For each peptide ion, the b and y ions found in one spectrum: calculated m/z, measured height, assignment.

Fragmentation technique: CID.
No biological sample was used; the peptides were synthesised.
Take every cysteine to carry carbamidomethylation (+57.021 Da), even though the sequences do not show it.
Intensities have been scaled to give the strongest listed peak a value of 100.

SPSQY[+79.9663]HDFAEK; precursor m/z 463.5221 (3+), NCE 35
147.113 7 y1
185.092 17 b2
272.124 1 b3
347.193 7 y3
373.677 3 y6++
390.639 10 b6++
400.183 1 b4
448.153 10 b7++
494.261 8 y4
495.192 13 y7++
521.687 8 b8++
557.206 6 b9++
559.221 10 y8++
602.737 100 y9++
609.288 11 y5
621.727 31 b10++
643.212 1 b5
651.264 24 y10++

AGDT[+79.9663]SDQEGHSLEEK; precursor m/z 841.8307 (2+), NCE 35
244.093 4 b3
276.155 22 y2
405.198 30 y3
425.107 7 b4
512.139 5 b5
518.282 40 y4
528.751 52 y9++
539.677 7 b10++
583.193 3 b11++
586.265 8 y10++
605.314 71 y5
627.166 43 b6
629.781 30 y11++
639.735 10 b12++
704.257 6 b13++
720.288 57 y12++
742.373 43 y6
755.224 12 b7
768.778 39 b14++
777.801 29 y13++
799.394 100 y7
806.312 35 y14++
884.267 7 b8
928.437 42 y8
941.288 2 b9
1056.496 37 y9
1078.347 40 b10
1165.379 24 b11
1171.523 29 y10
1258.555 42 y11
1278.463 22 b12
1407.506 31 b13
1439.569 16 y12
1536.549 28 b14
1554.596 2 y13

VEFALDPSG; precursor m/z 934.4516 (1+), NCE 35
375.151 4 y4
376.187 3 b3
447.224 17 b4
488.235 2 y5
559.272 4 y6
560.308 16 b5
675.335 100 b6
706.341 13 y7
772.388 2 b7
859.420 11 b8

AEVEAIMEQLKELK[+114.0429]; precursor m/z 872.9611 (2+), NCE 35
261.156 30 y1
300.155 10 b3
374.240 23 y2
429.198 8 b4
500.235 21 b5
501.285 3 y7++
503.282 10 y3
566.805 1 y8++
613.319 37 b6
621.824 2 b11++
623.347 2 y9++
631.377 76 y4
658.866 5 y10++
686.345 7 b12++
723.387 12 y11++
742.887 8 b13++
744.360 56 b7
772.921 10 y12++
837.443 7 y13++
1001.461 72 b9
1114.545 59 b10
1132.603 90 y8
1242.640 7 b11
1245.687 29 y9
1316.724 19 y10
1371.682 37 b12
1445.767 4 y11
1484.766 100 b13

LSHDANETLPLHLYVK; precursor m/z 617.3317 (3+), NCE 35
330.197 3 y5++
338.182 2 b3
409.245 3 y3
434.693 4 b8++
435.266 66 y7++
453.209 3 b4
491.808 11 y8++
522.329 5 y4
524.246 2 b5
539.762 1 b10++
542.332 9 y9++
596.304 1 b11++
638.289 2 b6
659.388 13 y5
663.874 2 y11++
664.833 5 b12++
699.393 7 y12++
721.375 4 b13++
756.906 13 y13++
767.332 7 b7
772.472 5 y6
802.907 8 b14++
825.436 17 y14++
852.441 18 b15++
868.380 19 b8
869.524 100 y7
981.464 19 b9
982.608 11 y8
1083.656 2 y9

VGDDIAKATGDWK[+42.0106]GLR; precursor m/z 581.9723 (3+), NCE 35
175.119 2 y1
258.169 2 y4++
272.124 5 b3
288.203 2 y2
345.224 29 y3
351.208 11 y5++
387.151 9 b4
408.722 3 y6++
436.230 4 b9++
437.233 4 y7++
464.740 1 b10++
487.756 6 y8++
500.235 11 b5
515.330 20 y4
522.254 8 b11++
523.275 4 y9++
571.272 7 b6
615.293 5 b12++
622.841 66 y11++
679.383 43 y12++
699.367 3 b7
700.346 12 b13++
701.409 12 y5
728.857 2 b14++
736.896 24 y13++
770.404 4 b8
785.399 12 b15++
794.410 74 y14++
816.436 4 y6
822.921 100 y15++
871.452 8 b9
873.458 12 y7
928.473 2 b10
974.505 4 y8
1043.500 5 b11
1045.542 3 y9
1229.580 1 b12

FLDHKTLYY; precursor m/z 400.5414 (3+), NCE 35
182.081 66 y1
257.126 4 b4++
261.160 15 b2
321.174 2 b5++
344.189 1 y5++
345.145 8 y2
376.187 4 b3
412.719 12 y6++
428.240 7 b7++
470.232 51 y7++
509.771 100 b8++
513.246 3 b4
526.774 63 y8++
687.371 7 y5

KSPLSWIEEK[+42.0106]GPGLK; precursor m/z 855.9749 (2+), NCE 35
260.197 1 y2
317.218 2 y3
385.724 1 y7++
406.737 5 b7++
414.271 17 y4
426.271 5 b4
450.245 1 y8++
471.293 30 y5
506.787 1 y9++
513.303 4 b5
599.827 7 y10++
620.832 3 b10++
641.398 35 y6
643.343 5 y11++
649.343 4 b11++
697.869 6 b12++
699.382 11 b6
726.380 23 b13++
748.411 100 y13++
770.441 39 y7
782.922 16 b14++
791.927 44 y14++
812.466 26 b7
899.483 63 y8
941.509 14 b8
1012.567 62 y9
1070.552 14 b9
1198.647 48 y10
1240.657 19 b10
1285.679 69 y11
1297.679 15 b11
1394.731 2 b12
1398.763 6 y12
1451.753 4 b13
1495.816 36 y13
1564.837 12 b14
1582.848 9 y14

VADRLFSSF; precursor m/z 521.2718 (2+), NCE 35
166.086 31 y1
171.113 5 b2
253.118 30 y2
286.140 2 b3
340.150 33 y3
351.700 2 b6++
395.216 2 b7++
436.219 2 y7++
438.732 20 b8++
442.241 6 b4
471.738 3 y8++
487.219 13 y4
555.325 26 b5
600.303 4 y5
702.393 100 b6
756.404 4 y6
789.425 43 b7
871.431 22 y7
876.457 54 b8
942.468 6 y8

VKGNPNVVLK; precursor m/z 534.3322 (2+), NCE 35
228.171 11 b2
260.197 4 y2
359.265 4 y3
399.235 6 b4
484.798 39 y9++
669.429 28 y6
709.399 4 b7
783.472 7 y7
808.468 9 b8
840.494 100 y8
921.552 10 b9

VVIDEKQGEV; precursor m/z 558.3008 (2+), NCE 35
199.144 22 b2
304.150 2 y3
312.228 8 b3
345.177 2 y6++
427.255 11 b4
432.209 4 y4
435.240 5 b8++
459.232 63 y8++
499.761 71 b9++
508.767 17 y9++
684.393 4 b6
689.346 13 y6
804.373 46 y7
812.451 6 b7
869.473 6 b8
917.457 100 y8
998.515 14 b9
1016.526 1 y9

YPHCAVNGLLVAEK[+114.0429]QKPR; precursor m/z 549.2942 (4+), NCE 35
199.595 1 b3++
200.637 1 y3++
261.123 2 b2
272.172 1 y2
315.129 1 b5++
357.209 4 y8+++
364.663 2 b6++
385.735 3 y5++
394.903 12 y9+++
398.182 1 b3
400.267 1 y3
421.684 4 b7++
432.598 1 y10+++
450.257 11 y6++
485.775 41 y7++
489.619 7 y12+++
506.737 13 b9++
522.642 4 y13+++
528.325 4 y4
535.309 100 y8++
563.279 6 b10++
591.851 51 y9++
598.970 1 b15+++
599.665 2 y15+++
612.813 4 b11++
629.250 4 b5
641.668 2 b16+++
645.351 6 y16+++
648.393 5 y10++
674.019 1 b17+++
676.904 9 y11++
677.702 10 y17+++
712.853 2 b13++
728.318 4 b6
733.926 14 y12++
783.460 1 y13++
833.922 1 b14++
842.361 1 b7
899.506 5 y6
1012.467 4 b9

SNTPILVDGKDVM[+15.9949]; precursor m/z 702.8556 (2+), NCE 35
202.082 2 b2
265.122 2 y2
303.130 9 b3
340.650 1 y6++
380.149 2 y3
400.183 2 b4
446.726 2 y8++
503.268 2 y9++
508.244 6 y4
513.267 9 b5
551.794 55 y10++
565.265 27 y5
570.798 13 b11++
602.318 30 y11++
620.333 23 b12++
626.351 11 b6
659.340 8 y12++
680.292 100 y6
725.419 16 b7
779.360 48 y7
840.446 12 b8
892.444 36 y8
897.468 2 b9
1005.529 5 y9
1025.563 4 b10
1102.581 65 y10
1140.589 6 b11
1203.629 5 y11
1239.658 35 b12

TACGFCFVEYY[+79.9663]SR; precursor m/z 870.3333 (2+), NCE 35
262.151 2 y2
333.123 1 b3
390.144 2 b4
505.181 23 y3
522.215 3 y7++
537.213 8 b5
668.244 36 y4
697.243 6 b6
704.276 1 y10++
784.291 100 y11++
797.287 22 y5
819.809 5 y12++
844.312 16 b7
896.355 23 y6
943.380 21 b8
1043.423 26 y7
1072.423 13 b9
1203.454 24 y8
1235.486 12 b10
1350.522 7 y9
1407.544 17 y10
1478.516 4 b11
1565.548 2 b12
1567.575 2 y11